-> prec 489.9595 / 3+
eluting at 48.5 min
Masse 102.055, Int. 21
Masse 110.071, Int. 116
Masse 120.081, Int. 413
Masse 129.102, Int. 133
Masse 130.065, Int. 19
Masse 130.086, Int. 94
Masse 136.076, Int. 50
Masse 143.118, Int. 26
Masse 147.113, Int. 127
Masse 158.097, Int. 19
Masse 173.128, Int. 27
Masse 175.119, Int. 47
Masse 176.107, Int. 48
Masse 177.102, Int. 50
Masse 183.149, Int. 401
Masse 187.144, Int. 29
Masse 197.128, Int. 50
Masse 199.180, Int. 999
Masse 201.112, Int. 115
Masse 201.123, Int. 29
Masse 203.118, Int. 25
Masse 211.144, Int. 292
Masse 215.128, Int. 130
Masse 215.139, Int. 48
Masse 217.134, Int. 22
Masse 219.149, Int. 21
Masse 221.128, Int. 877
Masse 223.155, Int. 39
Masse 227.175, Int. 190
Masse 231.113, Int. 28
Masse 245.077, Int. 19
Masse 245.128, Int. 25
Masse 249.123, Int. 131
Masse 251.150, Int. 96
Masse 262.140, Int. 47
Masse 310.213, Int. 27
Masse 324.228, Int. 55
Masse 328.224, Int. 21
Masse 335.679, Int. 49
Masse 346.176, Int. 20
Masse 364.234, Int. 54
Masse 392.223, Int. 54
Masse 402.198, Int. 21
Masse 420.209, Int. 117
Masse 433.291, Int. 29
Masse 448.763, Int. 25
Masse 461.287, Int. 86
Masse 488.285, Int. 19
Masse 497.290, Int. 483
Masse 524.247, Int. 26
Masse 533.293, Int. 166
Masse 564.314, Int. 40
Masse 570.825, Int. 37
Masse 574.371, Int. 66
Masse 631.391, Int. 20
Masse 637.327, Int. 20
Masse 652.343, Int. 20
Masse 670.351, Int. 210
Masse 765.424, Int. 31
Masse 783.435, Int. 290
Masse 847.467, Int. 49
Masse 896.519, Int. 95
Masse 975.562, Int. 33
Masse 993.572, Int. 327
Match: LITFPIIHLGTDK
Estimated confidence: secure, 99%
Other candidates: -
Modified residues: none
Formula: C70H114N16O18
Calculated mass: 1466.8497 Da
Mass error: +4.7 ppm
Source protein: NAD(FAD)-utilizing dehydrogenase (COPRO5265_0654, B5Y8A6)
Residues: 136-148
Taxon: Coprothermobacter proteolyticus
Residues the ladder does not order: G10-T11
Matched peaks:
imm H	110.07
imm F	120.08
y1-H2O	129.10
y1-NH3	130.09
y1	147.11
int. PI-CO	183.15
int. IT-CO	187.14
int. IT-H2O	197.13
a2	199.18
int. PI	211.14
int. IT	215.14
int. FP-CO	217.13
int. TF-CO	221.13
int. IH-CO	223.16
b2	227.18
int. TF-H2O	231.11
int. FP	245.13
int. TF	249.12
int. IH	251.15
y2	262.14
b3-H2O	310.21
int. PII	324.23
b3	328.22
y6^2	335.68
int. TFP	346.18
int. IIH	364.23
y7^2	392.22
y4-H2O	402.20
y4	420.21
y8^2	448.76
int. PIIH	461.29
y9-H2O^2	488.29
y9^2	497.29
y5	533.29
y10^2	570.83
int. PIIHL	574.37
int. PIIHLG	631.39
y6-H2O	652.34
y6	670.35
y7-H2O	765.42
y7	783.44
y8	896.52
y9-H2O	975.56
y9	993.57

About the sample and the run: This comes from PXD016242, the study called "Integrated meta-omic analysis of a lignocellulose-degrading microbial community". Proteolysis: trypsin. Instrument = Q Exactive; fragmentation = HCD.